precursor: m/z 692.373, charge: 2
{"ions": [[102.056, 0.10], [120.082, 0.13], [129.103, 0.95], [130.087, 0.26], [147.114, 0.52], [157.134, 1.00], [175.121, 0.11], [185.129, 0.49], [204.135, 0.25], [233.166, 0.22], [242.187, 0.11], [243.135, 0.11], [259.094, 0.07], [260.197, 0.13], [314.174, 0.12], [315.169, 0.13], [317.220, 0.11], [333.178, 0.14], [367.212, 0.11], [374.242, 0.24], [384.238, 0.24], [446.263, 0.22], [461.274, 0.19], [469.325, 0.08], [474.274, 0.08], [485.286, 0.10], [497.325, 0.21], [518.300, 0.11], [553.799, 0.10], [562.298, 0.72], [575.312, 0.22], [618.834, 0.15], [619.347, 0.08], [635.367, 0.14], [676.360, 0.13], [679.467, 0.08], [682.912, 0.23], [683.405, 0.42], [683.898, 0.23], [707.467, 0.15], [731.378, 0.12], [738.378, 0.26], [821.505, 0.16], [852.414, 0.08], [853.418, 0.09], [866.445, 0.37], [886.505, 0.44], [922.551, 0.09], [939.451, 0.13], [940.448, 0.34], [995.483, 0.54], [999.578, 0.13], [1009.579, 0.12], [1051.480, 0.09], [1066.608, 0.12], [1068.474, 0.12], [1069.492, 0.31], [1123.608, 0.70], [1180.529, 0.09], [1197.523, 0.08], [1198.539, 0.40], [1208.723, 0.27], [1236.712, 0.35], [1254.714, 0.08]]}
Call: FLKEQYTGLER (confident)
PTMs: none
Formula: C63H98N16O19
Organism: Acididesulfobacillus acetoxydans
Neutral mass: 1382.731 Da
Order not fixed by the main ion series: G8-E10
Peak identities: 102.06 is imm(E) | 120.08 is imm(F) | 175.12 is y1 | 233.17 is a2 | 315.17 is b5-17^2 | 474.27 is y4 | 518.30 is b4 | 562.30 is y9^2 | 575.31 is y5 | 618.83 is y10^2 | 738.38 is y6 | 866.45 is y7 | 995.48 is y8
Probably mixed in: IGGRIPINTSGGLK/2 at m/z 691.91, with 147.11 is y1 | 260.20 is y2 | 317.22 is y3 | 374.24 is y4 | 384.24 is b4 | 461.27 is y5 | 497.33 is b5 | 821.51 is b8 | 886.51 is y9 | 922.55 is b9 | 1009.58 is b10 | 1066.61 is b11 | 1236.71 is b13

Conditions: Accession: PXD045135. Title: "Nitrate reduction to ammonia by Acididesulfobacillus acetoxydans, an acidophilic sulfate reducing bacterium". The origin of the sample is Acididesulfobacillus acetoxydans. Sample details: strain: DSM 29876; material: cells; medium: anoxic basal medium with glycerol and yeast extract; time: mid-exponential phase; treatment: nitrate as electron acceptor (20 mM nitrate). Digestion: trypsin. Which instrument and fragmentation? Orbitrap Exploris 480 and HCD.